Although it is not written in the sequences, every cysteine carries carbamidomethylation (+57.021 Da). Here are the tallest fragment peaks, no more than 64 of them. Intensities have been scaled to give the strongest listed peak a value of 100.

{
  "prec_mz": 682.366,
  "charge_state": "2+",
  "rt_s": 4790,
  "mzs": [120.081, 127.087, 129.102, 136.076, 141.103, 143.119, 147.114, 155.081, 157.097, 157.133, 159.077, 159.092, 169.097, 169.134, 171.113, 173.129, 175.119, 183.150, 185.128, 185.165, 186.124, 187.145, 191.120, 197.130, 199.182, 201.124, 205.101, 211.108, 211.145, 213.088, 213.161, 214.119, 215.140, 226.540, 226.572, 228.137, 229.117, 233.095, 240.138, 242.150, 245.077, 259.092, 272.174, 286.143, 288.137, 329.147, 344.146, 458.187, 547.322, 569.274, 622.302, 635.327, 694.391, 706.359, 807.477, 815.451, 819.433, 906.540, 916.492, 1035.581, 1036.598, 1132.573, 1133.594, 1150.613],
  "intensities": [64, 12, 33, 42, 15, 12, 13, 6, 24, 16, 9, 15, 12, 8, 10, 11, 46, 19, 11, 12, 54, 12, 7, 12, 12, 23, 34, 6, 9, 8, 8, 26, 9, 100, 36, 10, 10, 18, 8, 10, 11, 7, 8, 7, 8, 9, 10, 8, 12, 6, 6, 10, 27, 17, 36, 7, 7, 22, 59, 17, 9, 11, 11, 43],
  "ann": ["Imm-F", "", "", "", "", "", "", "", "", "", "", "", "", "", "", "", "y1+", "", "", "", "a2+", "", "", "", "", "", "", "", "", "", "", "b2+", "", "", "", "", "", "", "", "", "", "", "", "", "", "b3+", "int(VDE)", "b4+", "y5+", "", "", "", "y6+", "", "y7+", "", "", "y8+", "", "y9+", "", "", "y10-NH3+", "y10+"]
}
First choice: NVDEVIFGLTTR
Match probability: 0.99
Next best: none close
Chemical formula: C60H98N16O20 | Bonds covered: 7 of 11 | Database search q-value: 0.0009 | Neutral mass: 1362.717 Da | Residues the ladder does not order: N1-V2, G8-T11

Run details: Proteolytic enzyme: trypsin. Spectra from Orbitrap Exploris 480, fragmentation method HCD.